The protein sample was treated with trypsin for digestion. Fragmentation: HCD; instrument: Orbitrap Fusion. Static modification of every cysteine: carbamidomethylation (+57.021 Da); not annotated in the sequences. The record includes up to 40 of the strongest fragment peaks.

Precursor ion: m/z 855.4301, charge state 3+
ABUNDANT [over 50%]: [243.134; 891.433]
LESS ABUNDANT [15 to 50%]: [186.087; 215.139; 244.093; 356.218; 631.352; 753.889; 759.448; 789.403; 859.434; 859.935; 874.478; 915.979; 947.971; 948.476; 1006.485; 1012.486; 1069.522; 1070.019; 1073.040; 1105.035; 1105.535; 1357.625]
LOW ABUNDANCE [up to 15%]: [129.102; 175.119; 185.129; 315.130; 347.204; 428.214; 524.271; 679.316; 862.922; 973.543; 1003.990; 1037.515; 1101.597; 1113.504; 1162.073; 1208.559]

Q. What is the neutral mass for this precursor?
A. The m/z less the proton mass (1.00728), all multiplied by 3, is 2563.268 Da.

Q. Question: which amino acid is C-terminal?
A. That is arginine (R).

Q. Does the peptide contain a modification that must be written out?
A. No.

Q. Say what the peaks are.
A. y1 +R (175.119) | y3 +TA (347.204) | y6 +GNL (631.352) | y7 +K (759.448) | y8 +D (874.478) | y9 +V (973.543) | y10 +Q (1101.597) | y13^2 +NYQ (753.889) | y15^2 +MS (862.922) | y16^2 +G (891.433) | y17^2 +L (947.971) | y19^2 +NE (1069.522) | y20^2 +A (1105.035) | b2 +LE (243.134) | b3 +I (356.218) | y18-17^2 (1003.990) | b5-17 (524.271) | a2 (215.139) | int IA (185.129) | int AN (186.087) | int NE (244.093) | int ANE (315.130) | int EIAN (428.214) | y17^2 13C (948.476) | y19^2 13C (1070.019) | y20^2 13C (1105.535)

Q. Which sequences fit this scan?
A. LEIANELGMSNYQQVDKGNLTAR - 99%

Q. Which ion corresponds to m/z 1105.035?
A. The peak at m/z 1105.035 is assigned to y20^2, which represents the last 20 residues (ANELGMSNYQQVDKGNLTAR), charge 2+.

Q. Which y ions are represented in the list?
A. y1, y3, y6, y7, y8, y9, y10, y13, y15, y16, y17, y19 and y20.

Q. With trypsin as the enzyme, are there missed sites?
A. 1 left uncut: after K17.